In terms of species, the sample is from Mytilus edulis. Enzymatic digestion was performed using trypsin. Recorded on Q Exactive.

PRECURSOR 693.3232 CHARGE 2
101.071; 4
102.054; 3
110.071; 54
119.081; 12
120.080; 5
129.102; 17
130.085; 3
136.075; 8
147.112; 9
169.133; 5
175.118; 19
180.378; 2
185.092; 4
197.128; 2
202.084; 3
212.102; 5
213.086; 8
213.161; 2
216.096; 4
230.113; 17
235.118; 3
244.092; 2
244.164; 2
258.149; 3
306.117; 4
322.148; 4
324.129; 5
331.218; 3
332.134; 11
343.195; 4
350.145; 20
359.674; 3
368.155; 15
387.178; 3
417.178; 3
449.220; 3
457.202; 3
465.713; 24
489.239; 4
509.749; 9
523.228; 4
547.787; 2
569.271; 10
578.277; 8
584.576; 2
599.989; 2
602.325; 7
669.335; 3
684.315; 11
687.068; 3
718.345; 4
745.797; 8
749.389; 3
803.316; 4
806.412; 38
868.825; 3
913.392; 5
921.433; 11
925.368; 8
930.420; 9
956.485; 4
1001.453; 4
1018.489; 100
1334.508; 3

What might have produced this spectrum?
ETHPN(+0.98)GFLANER
Match confidence: 0.99

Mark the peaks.
a1 = 102.054, imm. H = 110.071, imm. F = 120.080, y1 = 175.118, b2-H2O = 213.086, internal NE-CO = 216.096, internal HP = 235.118, internal NE = 244.092, b3-H2O = 350.145, b3 = 368.155, internal PN(+0.98)GF = 417.178, y4 = 489.239, y9^2 = 509.749, y10-H2O^2 = 569.271, y10^2 = 578.277, y5 = 602.325, parent-H2O^2 = 684.315, y6 = 749.389, y7 = 806.412, y8 = 921.433, y9 = 1018.489

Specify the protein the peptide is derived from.
RDX (MEDL_36806, A0A8S3T3C9), residues 140 to 151.